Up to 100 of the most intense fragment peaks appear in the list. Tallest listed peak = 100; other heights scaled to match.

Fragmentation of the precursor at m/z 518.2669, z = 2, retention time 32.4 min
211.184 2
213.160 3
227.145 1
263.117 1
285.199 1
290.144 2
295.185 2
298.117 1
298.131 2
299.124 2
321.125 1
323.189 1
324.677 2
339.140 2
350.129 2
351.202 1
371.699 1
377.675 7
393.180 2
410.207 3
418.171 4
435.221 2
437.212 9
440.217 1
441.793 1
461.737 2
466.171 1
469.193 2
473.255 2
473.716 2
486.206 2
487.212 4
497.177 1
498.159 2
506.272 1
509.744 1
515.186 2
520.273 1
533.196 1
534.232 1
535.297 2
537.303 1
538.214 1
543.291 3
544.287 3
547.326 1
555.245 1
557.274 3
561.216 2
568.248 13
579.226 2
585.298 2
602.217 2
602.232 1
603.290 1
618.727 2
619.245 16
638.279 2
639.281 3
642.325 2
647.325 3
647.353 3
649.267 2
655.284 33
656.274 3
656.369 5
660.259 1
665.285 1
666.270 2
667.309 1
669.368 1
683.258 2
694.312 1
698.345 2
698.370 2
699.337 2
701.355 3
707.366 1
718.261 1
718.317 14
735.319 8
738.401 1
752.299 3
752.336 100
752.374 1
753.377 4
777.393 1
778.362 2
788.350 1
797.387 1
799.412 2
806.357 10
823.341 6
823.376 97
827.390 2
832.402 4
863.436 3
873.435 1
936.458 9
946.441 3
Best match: VIAPSMFDR
Conf.: low, 50%
Alternative assignments: VLAPSMFDR [low, 50%]
Assigned peaks under the best match:
- 752.336: y6
- 823.376: y7
- 655.284: y5
- 568.248: y4
- 806.357: y7-NH3
- 437.212: y3
- 936.458: y8
- 735.319: y6-NH3
- 213.160: b2
- 290.144: y2

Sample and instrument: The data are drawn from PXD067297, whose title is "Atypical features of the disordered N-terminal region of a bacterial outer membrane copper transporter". Organism(s): Caulobacter vibrioides NA1000. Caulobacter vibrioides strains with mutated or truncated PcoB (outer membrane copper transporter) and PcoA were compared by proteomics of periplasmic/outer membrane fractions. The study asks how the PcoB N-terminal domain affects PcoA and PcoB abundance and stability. Sample details: strain: NA1000; medium: PYE. enzyme=trypsin. Instrument: timsTOF Pro.